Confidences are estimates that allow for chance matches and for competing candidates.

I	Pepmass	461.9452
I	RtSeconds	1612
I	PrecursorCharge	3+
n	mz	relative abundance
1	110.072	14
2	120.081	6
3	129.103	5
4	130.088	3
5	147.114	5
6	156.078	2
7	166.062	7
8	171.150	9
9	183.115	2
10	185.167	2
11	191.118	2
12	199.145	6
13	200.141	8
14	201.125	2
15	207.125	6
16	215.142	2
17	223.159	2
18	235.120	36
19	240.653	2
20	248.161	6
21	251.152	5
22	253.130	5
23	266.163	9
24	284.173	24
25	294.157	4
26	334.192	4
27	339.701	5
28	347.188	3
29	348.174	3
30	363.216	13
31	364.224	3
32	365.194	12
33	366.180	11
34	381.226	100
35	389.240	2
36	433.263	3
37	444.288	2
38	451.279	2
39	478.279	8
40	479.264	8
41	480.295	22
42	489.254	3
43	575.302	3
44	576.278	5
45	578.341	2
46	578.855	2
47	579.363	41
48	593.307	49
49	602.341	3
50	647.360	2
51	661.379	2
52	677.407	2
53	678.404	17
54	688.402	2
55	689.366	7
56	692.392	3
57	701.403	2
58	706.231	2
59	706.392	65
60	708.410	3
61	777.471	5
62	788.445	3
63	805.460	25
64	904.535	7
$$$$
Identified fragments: 110.072 (imm H), 129.103 (y1-H2O), 130.088 (y1-NH3), 147.114 (y1), 171.150 (internal VV-CO), 191.118 (y3 2+), 199.145 (internal VV), 200.141 (a2), 207.125 (internal PH-CO), 223.159 (internal LH-CO), 235.120 (internal PH), 240.653 (y4 2+), 251.152 (internal LH), 266.163 (y2-H2O), 284.173 (y2), 347.188 (b3-H2O), 363.216 (y3-H2O), 365.194 (b3), 366.180 (internal HLD), 381.226 (y3), 478.279 (b4), 479.264 (internal LHLD), 480.295 (y4), 575.302 (b5-H2O), 576.278 (b5-NH3), 578.855 (y10 2+), 579.363 (y5), 593.307 (b5), 689.366 (b6-NH3), 706.392 (b6), 805.460 (b7), 904.535 (b8)
Suggested sequence: NLHLDLVVVPHK [confident, 99%]
Theoretical neutral mass: 1382.8034 Da; Error: +7.5 ppm; Matched intensity: 82%; Bonds covered: 10 of 11; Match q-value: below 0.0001; From protein: Probable glycine dehydrogenase (decarboxylating) subunit 1 (gcvPA, A0A4P6HZL0); Observed mass: 1382.814 Da; Order not fixed by the main ion series: N1-L2

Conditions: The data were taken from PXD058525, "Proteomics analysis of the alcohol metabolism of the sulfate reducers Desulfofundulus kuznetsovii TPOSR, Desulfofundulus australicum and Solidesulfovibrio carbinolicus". Conditions of this sample: material: cells; genotype: wild type; treatment: electron donor: methanol; dose: 20 mM; medium: sulfate basal medium with cobalt and vitamin B12; time: mid-exponential phase. The protein sample was treated with trypsin for digestion. Instrument: Orbitrap Exploris 480; fragmentation: HCD.